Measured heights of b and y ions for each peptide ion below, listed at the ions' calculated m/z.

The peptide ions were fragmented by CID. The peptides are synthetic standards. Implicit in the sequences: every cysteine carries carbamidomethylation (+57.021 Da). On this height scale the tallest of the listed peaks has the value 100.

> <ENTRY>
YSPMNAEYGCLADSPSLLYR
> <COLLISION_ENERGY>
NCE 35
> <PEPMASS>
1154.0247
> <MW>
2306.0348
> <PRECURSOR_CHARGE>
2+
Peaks
338.182   4 y_2
348.155   1 b_3
451.266   13 y_3
479.196   2 b_4
564.350   4 y_4
593.239   2 b_5
651.382   4 y_5
664.276   5 b_6
676.337   1 y_12^2
748.435   65 y_6
793.319   8 b_7
822.390   1 y_14^2
835.467   100 y_7
914.930   1 y_16^2
950.494   52 y_8
956.382   12 b_8
980.451   1 y_17^2
1013.403   4 b_9
1021.531   65 y_9
1134.615   26 y_10
1173.434   3 b_10
1286.518   10 b_11
1294.646   21 y_11
1351.667   81 y_12
1357.555   12 b_12
1472.582   26 b_13
1514.731   58 y_13
1559.614   11 b_14
1643.773   24 y_14
1656.667   1 b_15
1714.811   12 y_15
1743.699   1 b_16
1828.853   7 y_16
1856.783   4 b_17
1959.894   1 y_17
1969.867   3 b_18
END

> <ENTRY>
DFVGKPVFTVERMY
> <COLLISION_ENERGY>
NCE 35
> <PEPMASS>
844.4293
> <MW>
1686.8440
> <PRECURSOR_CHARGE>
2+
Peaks
263.103   4 b_2
313.122   1 y_2
362.171   3 b_3
372.208   1 b_7^2
419.193   2 b_4
469.223   3 y_3
473.229   1 y_7^2
496.266   1 b_9^2
547.287   2 b_5
571.289   1 y_9^2
598.265   3 y_4
635.337   5 y_10^2
644.340   1 b_6
663.847   16 y_11^2
688.372   5 b_12^2
697.334   4 y_5
713.382   6 y_12^2
743.409   2 b_7
753.892   10 b_13^2
786.916   20 y_13^2
798.381   6 y_6
890.477   2 b_8
945.450   7 y_7
991.525   1 b_9
1044.518   2 y_8
1090.593   1 b_10
1141.571   100 y_9
1219.636   1 b_11
1269.666   2 y_10
1326.688   6 y_11
1375.737   1 b_12
1425.756   1 y_12
1506.777   1 b_13
END

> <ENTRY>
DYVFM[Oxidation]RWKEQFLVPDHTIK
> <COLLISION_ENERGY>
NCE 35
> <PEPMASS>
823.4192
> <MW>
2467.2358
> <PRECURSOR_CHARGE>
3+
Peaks
260.197   4 y_2
279.098   13 b_2
307.169   1 y_5^2
361.245   3 y_3
378.166   6 b_3
405.229   4 y_7^2
498.303   27 y_4
507.729   2 b_7^2
525.234   5 b_4
535.306   4 y_9^2
571.776   7 b_8^2
599.335   5 y_10^2
613.330   3 y_5
636.298   21 b_9^2
672.270   8 b_5
700.327   60 b_10^2
710.383   100 y_6
727.904   15 y_12^2
773.861   14 b_11^2
809.452   41 y_7
828.371   7 b_6
830.403   9 b_12^2
879.937   52 b_13^2
898.994   8 y_14^2
922.536   34 y_8
928.464   20 b_14^2
972.512   13 y_15^2
985.977   55 b_15^2
1014.450   26 b_7
1046.046   15 y_16^2
1054.507   8 b_16^2
1069.604   19 y_9
1095.580   10 y_17^2
1105.030   9 b_17^2
1142.545   11 b_8
1161.572   6 b_18^2
1197.663   6 y_10
1271.588   5 b_9
1326.705   6 y_11
1399.646   2 b_10
1454.800   1 y_12
1546.715   1 b_11
1758.867   1 b_13
END

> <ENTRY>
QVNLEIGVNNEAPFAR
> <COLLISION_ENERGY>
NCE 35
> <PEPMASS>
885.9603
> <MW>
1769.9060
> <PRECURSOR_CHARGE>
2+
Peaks
342.177   3 b_3
393.224   2 y_3
455.261   5 b_4
490.277   96 y_4
509.259   1 y_9^2
561.314   35 y_5
584.304   15 b_5
594.312   2 y_11^2
658.833   1 y_12^2
690.357   7 y_6
697.388   27 b_6
754.409   6 b_7
772.397   6 y_14^2
804.400   14 y_7
821.931   1 y_15^2
853.478   18 b_8
918.443   52 y_8
967.521   3 b_9
1017.511   14 y_9
1074.533   100 y_10
1081.564   4 b_10
1187.617   47 y_11
1210.606   11 b_11
1281.643   38 b_12
1316.659   18 y_12
1378.696   1 b_13
1429.743   4 y_13
1525.765   3 b_14
1543.786   6 y_14
1596.802   6 b_15
1642.855   1 y_15
END

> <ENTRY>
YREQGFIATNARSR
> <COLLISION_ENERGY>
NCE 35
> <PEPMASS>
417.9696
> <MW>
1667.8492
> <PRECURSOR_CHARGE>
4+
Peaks
131.579   1 y_2^2
163.768   1 y_4^3
175.119   1 y_1
201.782   1 y_5^3
225.111   1 b_3^2
235.465   1 y_6^3
245.148   1 y_4^2
259.144   2 y_7^3
262.151   1 y_2
289.140   5 b_4^2
296.839   20 y_8^3
302.170   2 y_5^2
317.651   4 b_5^2
320.172   3 b_2
345.861   10 y_9^3
352.694   13 y_6^2
364.868   1 y_10^3
388.212   94 y_7^2
391.185   31 b_6^2
407.555   1 y_11^3
418.252   1 y_3
444.754   100 y_8^2
447.727   17 b_7^2
449.214   4 b_3
450.569   2 y_12^3
483.246   3 b_8^2
489.289   1 y_4
502.603   2 y_13^3
518.288   12 y_9^2
533.769   1 b_9^2
546.799   10 y_10^2
577.273   5 b_4
590.791   1 b_10^2
603.332   1 y_5
626.309   1 b_11^2
634.294   6 b_5
675.350   1 y_12^2
704.360   1 b_12^2
704.380   1 y_6
753.400   1 y_13^2
775.417   1 y_7
781.363   10 b_6
894.447   1 b_7
END

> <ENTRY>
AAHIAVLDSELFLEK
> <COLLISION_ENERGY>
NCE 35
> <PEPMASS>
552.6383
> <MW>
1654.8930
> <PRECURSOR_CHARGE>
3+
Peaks
197.116   1 b_4^2
276.155   14 y_2
280.140   1 b_3
282.169   2 b_6^2
325.200   15 y_5^2
338.711   21 b_7^2
389.239   34 y_3
393.224   1 b_4
396.224   32 b_8^2
433.237   31 y_7^2
439.740   27 b_9^2
464.262   8 b_5
490.750   31 y_8^2
504.261   89 b_10^2
536.308   100 y_4
560.803   11 b_11^2
563.330   37 b_6
632.345   4 y_11^2
634.338   34 b_12^2
649.392   97 y_5
676.414   38 b_7
688.887   2 y_12^2
690.880   36 b_13^2
755.401   54 b_14^2
757.417   1 y_13^2
778.435   21 y_6
791.441   22 b_8
865.467   24 y_7
878.473   8 b_9
980.494   23 y_8
1007.516   19 b_10
1093.578   1 y_9
1120.600   1 b_11
1380.752   1 b_13
END

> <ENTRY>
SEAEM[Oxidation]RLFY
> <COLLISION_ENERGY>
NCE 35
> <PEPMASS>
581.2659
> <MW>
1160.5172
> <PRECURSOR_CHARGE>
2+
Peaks
182.081   10 y_1
217.082   9 b_2
288.119   4 b_3
329.150   32 y_2
360.653   1 b_6^2
417.162   12 b_4
417.195   12 b_7^2
437.710   1 y_6^2
442.234   2 y_3
473.229   19 y_7^2
490.729   100 b_8^2
537.750   1 y_8^2
564.197   3 b_5
598.335   4 y_4
720.298   5 b_6
745.370   8 y_5
833.382   53 b_7
874.413   8 y_6
945.450   20 y_7
980.451   36 b_8
1074.492   1 y_8
END